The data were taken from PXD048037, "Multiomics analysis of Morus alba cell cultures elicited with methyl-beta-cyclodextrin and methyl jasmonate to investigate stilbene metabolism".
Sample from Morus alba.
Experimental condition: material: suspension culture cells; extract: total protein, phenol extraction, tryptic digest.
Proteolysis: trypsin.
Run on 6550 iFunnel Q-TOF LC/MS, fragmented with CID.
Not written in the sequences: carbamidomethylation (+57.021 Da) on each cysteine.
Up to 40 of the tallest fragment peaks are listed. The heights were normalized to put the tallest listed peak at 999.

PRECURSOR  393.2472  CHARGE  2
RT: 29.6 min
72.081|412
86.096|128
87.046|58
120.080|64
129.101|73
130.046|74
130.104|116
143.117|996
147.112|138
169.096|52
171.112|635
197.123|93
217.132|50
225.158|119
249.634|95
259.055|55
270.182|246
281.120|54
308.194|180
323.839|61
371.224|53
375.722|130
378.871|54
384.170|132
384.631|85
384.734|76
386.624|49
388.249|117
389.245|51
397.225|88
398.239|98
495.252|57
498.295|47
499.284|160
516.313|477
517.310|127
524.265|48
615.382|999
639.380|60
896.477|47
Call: GLVQQLK
Conf.: 0.95
Error: -1.1 ppm
Share of listed intensity explained: 73%
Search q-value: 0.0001
Neutral mass: 784.480 Da
Peak identities:
- 615.38: y(5)
- 143.12: a(2)
- 171.11: b(2)
- 516.31: y(4)
- 72.08: Imm-V
- 270.18: b(3)
- 308.19: y(5)++
- 499.28: y(4)-NH3
- 147.11: y(1)
- 86.10: Imm-L/I
- 388.25: y(3)
- 398.24: b(4)
- 384.73: precursor-NH3++
- 129.10: y(1)-H2O
- 639.38: b(6)
- 371.22: y(3)-NH3